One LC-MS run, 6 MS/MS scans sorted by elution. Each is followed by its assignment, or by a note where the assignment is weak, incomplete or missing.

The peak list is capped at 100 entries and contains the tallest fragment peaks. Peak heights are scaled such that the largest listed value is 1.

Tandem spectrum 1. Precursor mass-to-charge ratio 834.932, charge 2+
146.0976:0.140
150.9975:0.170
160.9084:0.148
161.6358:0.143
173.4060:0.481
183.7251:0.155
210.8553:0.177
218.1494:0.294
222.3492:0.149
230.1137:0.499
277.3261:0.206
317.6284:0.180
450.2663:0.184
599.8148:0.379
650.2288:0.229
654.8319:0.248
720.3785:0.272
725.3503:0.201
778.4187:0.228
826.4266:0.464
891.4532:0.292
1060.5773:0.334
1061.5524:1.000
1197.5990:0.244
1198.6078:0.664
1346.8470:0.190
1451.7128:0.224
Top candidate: TQIQHGISEGSLAQ[Deamidated]AK (medium)
Peak identities: 218.1494 (y2+), 891.4532 (y9+), 1061.5524 (y11+), 1198.6078 (y12+), 599.8148 (y12++), 720.3785 (y14++), 230.1137 (b2+), 778.4187 (b7+), 1451.7128 (b14+), 654.8319 (y13-H2O++), 826.4266 (prec-NH3++)

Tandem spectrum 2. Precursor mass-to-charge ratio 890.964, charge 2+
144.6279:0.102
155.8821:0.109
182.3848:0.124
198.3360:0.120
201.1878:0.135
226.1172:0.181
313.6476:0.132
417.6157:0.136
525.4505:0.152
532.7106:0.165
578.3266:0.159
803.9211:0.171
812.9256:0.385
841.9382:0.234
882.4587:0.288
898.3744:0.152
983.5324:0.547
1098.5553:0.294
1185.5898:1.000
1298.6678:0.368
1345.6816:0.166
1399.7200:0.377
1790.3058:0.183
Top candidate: VGPQTISN[Deamidated]SQLHTELR (fairly high)
Explained intensity: 66%
Peak identities: 983.5324 (y8+), 1098.5553 (y9+), 1185.5898 (y10+), 1298.6678 (y11+), 1399.7200 (y12+), 812.9256 (y14++), 803.9211 (b15++), 578.3266 (b6-H2O+), 882.4587 (prec-NH3++), 226.1172 (int PQ)

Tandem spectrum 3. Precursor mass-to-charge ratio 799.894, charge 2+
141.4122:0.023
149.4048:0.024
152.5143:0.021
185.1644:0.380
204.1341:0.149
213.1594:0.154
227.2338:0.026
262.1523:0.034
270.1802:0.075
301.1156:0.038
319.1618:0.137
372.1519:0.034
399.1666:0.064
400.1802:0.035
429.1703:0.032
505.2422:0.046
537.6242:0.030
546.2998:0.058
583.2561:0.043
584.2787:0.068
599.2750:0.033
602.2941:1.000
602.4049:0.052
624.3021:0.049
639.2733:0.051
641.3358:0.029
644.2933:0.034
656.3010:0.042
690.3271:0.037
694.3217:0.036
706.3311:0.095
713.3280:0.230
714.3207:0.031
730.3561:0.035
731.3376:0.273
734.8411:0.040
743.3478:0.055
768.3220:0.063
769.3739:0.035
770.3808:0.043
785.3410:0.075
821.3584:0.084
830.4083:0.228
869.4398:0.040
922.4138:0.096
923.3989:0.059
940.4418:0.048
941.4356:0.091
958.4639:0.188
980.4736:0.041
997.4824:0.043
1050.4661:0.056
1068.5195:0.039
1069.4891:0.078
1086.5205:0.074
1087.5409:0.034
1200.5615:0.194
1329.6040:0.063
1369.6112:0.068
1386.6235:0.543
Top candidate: IVGENQQVQ[Deamidated]PWDGK (fairly high)
Explained intensity: 80%
Peak identities: 204.1341 (y2+), 319.1618 (y3+), 505.2422 (y4+), 602.2941 (y5+), 731.3376 (y6+), 830.4083 (y7+), 958.4639 (y8+), 1086.5205 (y9+), 1200.5615 (y10+), 1329.6040 (y11+), 1386.6235 (y12+), 743.3478 (y13++), 213.1594 (b2+), 270.1802 (b3+), 641.3358 (b6+), 769.3739 (b7+), 997.4824 (b9+), 584.2787 (y5-H2O+), 713.3280 (y6-H2O+), 714.3207 (y6-NH3+), 940.4418 (y8-H2O+), 941.4356 (y8-NH3+), 1068.5195 (y9-H2O+), 1069.4891 (y9-NH3+), 656.3010 (y11-H2O++), 1369.6112 (y12-NH3+), 734.8411 (y13-NH3++), 624.3021 (b6-NH3+), 980.4736 (b9-NH3+), 185.1644 (a2+), 301.1156 (int GEN), 372.1519 (int ENQ), 399.1666 (int PWD), 400.1802 (int VGEN), 429.1703 (int GENQ)

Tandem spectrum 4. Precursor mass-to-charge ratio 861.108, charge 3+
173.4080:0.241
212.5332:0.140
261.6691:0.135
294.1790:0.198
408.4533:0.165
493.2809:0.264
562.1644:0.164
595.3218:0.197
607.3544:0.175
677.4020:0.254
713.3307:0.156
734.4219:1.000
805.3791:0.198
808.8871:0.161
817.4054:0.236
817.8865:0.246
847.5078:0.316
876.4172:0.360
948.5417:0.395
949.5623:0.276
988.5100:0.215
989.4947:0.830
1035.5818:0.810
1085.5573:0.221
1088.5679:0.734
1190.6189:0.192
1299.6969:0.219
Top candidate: YPNTTIN[Deamidated]AIVTGDGQSTLGALQAFK (low); alternatively YPN[Deamidated]TTINAIVTGDGQSTLGALQAFK (low)
Localization is not certain.
Peak identities for the leading candidate: 294.1790 (y2+), 493.2809 (y4+), 677.4020 (y6+), 734.4219 (y7+), 847.5078 (y8+), 948.5417 (y9+), 1035.5818 (y10+), 805.3791 (b7+), 876.4172 (b8+), 989.4947 (b9+), 1088.5679 (b10+)

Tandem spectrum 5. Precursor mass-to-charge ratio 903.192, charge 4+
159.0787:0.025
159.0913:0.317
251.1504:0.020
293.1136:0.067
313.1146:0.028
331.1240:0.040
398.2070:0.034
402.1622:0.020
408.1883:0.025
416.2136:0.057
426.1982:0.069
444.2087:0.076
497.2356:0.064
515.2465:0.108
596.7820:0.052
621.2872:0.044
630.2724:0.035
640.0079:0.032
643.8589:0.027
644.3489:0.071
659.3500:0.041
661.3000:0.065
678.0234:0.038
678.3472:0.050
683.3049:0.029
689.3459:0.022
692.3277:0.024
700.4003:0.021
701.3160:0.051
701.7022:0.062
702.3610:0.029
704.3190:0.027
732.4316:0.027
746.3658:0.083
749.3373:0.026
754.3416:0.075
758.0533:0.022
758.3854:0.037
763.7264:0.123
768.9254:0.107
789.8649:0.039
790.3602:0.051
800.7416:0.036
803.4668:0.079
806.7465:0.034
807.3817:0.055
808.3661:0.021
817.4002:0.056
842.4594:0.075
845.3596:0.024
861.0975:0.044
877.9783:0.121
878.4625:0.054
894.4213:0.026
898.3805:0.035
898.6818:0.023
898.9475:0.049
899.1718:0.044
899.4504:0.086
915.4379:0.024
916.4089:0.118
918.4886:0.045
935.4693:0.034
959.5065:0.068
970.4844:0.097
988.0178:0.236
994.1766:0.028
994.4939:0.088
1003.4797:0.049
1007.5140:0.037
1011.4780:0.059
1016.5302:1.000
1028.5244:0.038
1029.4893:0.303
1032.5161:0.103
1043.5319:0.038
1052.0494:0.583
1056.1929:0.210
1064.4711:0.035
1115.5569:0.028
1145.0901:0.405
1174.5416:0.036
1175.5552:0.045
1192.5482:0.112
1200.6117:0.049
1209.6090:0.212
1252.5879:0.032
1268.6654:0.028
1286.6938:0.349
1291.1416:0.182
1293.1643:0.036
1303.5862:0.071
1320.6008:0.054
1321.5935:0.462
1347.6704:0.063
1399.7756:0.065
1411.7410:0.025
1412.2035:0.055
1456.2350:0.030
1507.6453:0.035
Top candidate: AN[Deamidated]GSIAN[Deamidated]ASGALYEWAGGYAFHLPTVADAGKIEASK (fairly high)
Explained intensity: 80%
Peak identities: 732.4316 (y7+), 803.4668 (y8+), 918.4886 (y9+), 1286.6938 (y13+), 643.8589 (y13++), 1399.7756 (y14+), 700.4003 (y14++), 768.9254 (y15++), 842.4594 (y16++), 877.9783 (y17++), 959.5065 (y18++), 640.0079 (y18+++), 988.0178 (y19++), 1016.5302 (y20++), 678.0234 (y20+++), 1052.0494 (y21++), 701.7022 (y21+++), 1145.0901 (y22++), 763.7264 (y22+++), 1209.6090 (y23++), 806.7465 (y23+++), 1291.1416 (y24++), 861.0975 (y24+++), 1347.6704 (y25++), 970.4844 (y28+++), 994.1766 (y29+++), 1032.5161 (y30+++), 1056.1929 (y31+++), 331.1240 (b4+), 444.2087 (b5+), 515.2465 (b6+), 630.2724 (b7+), 701.3160 (b8+), 845.3596 (b10+), 916.4089 (b11+), 1029.4893 (b12+), 1192.5482 (b13+), 1321.5935 (b14+), 416.2136 (y4-H2O+), 1268.6654 (y13-H2O+), 1007.5140 (y20-H2O++), 1043.5319 (y21-NH3++), 1200.6117 (y23-H2O++), 313.1146 (b4-H2O+), 426.1982 (b5-H2O+), 497.2356 (b6-H2O+), 683.3049 (b8-H2O+), 898.3805 (b11-H2O+), 1011.4780 (b12-H2O+), 1174.5416 (b13-H2O+), 1303.5862 (b14-H2O+), 1252.5879 (b25-H2O++), 159.0787 (a2+), 898.6818 (prec-H2O++++), 898.9475 (prec-NH3++++), 251.1504 (int HL), 293.1136 (int YE), 159.0913 (imm W), 1175.5552 (b13-H2O+ 13C)

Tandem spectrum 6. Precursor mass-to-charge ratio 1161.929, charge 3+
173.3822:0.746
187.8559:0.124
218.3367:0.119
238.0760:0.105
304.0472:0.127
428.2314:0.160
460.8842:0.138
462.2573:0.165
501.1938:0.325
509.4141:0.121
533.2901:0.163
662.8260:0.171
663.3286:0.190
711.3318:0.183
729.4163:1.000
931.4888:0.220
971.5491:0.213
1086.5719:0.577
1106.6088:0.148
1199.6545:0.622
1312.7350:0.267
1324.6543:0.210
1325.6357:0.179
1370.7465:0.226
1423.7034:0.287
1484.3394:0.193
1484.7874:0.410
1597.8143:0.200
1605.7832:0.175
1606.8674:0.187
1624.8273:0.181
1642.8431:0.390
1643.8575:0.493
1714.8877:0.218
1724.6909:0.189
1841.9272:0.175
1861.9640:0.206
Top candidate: Q[Deamidated]DQGAPLSVAEQVVSIFAGTN[Deamidated]GLLDELPVADVTK (low); alternatively QDQ[Deamidated]GAPLSVAEQVVSIFAGTN[Deamidated]GLLDELPVADVTK (very low)
Localization is not certain.
Peak identities for the leading candidate: 462.2573 (y4+), 533.2901 (y5+), 729.4163 (y7+), 971.5491 (y9+), 1086.5719 (y10+), 1199.6545 (y11+), 1312.7350 (y12+), 1484.7874 (y14+), 1642.8431 (y16+), 501.1938 (b5+), 711.3318 (b7+), 1324.6543 (b13+), 1423.7034 (b14+), 1841.9272 (b18+), 1624.8273 (y16-H2O+), 1643.8575 (y16+ 13C)

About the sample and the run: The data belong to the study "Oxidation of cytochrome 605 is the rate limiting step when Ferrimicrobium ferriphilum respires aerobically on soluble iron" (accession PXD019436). The sample was taken from Ferrimicrobium acidiphilum DSM 19497. Sample details: strain: DSM 19497; material: cells. The proteins were cleaved with trypsin. Instrument: Orbitrap Fusion (fragmentation by HCD).